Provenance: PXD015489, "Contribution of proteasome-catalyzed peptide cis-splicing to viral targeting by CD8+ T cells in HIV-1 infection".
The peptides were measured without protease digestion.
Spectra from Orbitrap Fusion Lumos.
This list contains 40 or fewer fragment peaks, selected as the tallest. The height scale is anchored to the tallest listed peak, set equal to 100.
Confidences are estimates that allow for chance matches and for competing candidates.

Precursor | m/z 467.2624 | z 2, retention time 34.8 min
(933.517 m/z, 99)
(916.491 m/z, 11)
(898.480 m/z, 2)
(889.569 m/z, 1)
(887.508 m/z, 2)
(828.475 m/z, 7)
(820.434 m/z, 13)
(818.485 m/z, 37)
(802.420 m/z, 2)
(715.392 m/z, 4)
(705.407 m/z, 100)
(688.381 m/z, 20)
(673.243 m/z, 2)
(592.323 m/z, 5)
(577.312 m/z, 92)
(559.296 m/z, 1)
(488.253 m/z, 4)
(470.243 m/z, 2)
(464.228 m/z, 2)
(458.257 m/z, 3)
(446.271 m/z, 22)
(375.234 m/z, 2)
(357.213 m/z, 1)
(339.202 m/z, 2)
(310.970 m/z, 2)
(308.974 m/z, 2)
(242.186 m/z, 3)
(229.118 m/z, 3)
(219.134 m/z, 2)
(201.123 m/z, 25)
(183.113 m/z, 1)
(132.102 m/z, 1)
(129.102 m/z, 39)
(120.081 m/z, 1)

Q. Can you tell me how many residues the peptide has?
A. 8 amino acid residues.

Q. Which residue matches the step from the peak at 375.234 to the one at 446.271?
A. Spacing 71.037 -> alanine (A), residue mass 71.037.

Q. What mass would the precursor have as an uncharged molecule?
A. The neutral mass is 932.510 Da, from (m/z − 1.00728) × 2.

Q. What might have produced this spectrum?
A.
1) DLKMARSL: 99%

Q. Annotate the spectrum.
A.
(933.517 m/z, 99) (parent)
(916.491 m/z, 11) (?)
(898.480 m/z, 2) (?)
(889.569 m/z, 1) (?)
(887.508 m/z, 2) (?)
(828.475 m/z, 7) (?)
(820.434 m/z, 13) (?)
(818.485 m/z, 37) (y7)
(802.420 m/z, 2) (b7)
(715.392 m/z, 4) (b6)
(705.407 m/z, 100) (y6)
(688.381 m/z, 20) (y6-NH3)
(673.243 m/z, 2) (?)
(592.323 m/z, 5) (?)
(577.312 m/z, 92) (y5)
(559.296 m/z, 1) (b5)
(488.253 m/z, 4) (b4)
(470.243 m/z, 2) (b4-H2O)
(464.228 m/z, 2) (?)
(458.257 m/z, 3) (parent-H2O++)
(446.271 m/z, 22) (y4)
(375.234 m/z, 2) (y3)
(357.213 m/z, 1) (b3)
(339.202 m/z, 2) (b3-H2O)
(310.970 m/z, 2) (?)
(308.974 m/z, 2) (?)
(242.186 m/z, 3) (LK internal)
(229.118 m/z, 3) (b2)
(219.134 m/z, 2) (y2)
(201.123 m/z, 25) (a2)
(183.113 m/z, 1) (?)
(132.102 m/z, 1) (y1)
(129.102 m/z, 39) (?)
(120.081 m/z, 1) (?)

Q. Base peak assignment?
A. Identity of m/z 705.407: y6 - the last 6 residues (KMARSL), charge 1+.